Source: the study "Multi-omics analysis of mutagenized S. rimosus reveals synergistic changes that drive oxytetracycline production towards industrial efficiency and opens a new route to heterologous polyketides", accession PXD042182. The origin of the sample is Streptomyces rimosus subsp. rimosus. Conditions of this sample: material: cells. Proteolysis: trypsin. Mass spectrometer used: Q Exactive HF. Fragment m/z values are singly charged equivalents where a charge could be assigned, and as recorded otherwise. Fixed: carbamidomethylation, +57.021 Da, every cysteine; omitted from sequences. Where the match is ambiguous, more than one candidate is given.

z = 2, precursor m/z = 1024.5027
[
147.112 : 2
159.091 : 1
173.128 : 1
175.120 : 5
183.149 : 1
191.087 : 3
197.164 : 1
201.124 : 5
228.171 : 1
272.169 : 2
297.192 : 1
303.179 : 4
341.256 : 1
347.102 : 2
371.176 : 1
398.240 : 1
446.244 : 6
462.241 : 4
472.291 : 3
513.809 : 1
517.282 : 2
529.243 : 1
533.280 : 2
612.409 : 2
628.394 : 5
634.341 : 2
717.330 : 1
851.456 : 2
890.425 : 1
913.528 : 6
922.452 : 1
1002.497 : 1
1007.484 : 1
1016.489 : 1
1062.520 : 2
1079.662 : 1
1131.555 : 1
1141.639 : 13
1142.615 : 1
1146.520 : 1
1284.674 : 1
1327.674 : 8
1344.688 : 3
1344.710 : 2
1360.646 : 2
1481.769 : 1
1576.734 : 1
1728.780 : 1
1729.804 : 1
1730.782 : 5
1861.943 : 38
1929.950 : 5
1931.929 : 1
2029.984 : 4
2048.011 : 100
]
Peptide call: ADCPLFPVGGYQDRPTVR 0.90
Calculated monoisotopic mass: 2046.9945 Da
Precursor mass error: -1.8 ppm
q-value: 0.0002
From protein: 15-cis-phytoene desaturase (pds1, A0ABY3YS29)
Residues: 448-465
Measured neutral mass: 2046.991 Da
Labelled peaks: 2048.011 (prec+), 1861.943 (y16+), 1327.674 (y12-NH3+), 628.394 (y5+), 175.120 (y1+), 472.291 (y4+), 1344.710 (y12+), 851.456 (y15++), 347.102 (b3+), 1576.734 (b14+), 371.176 (internal CPL), 1131.555 (y10-NH3+)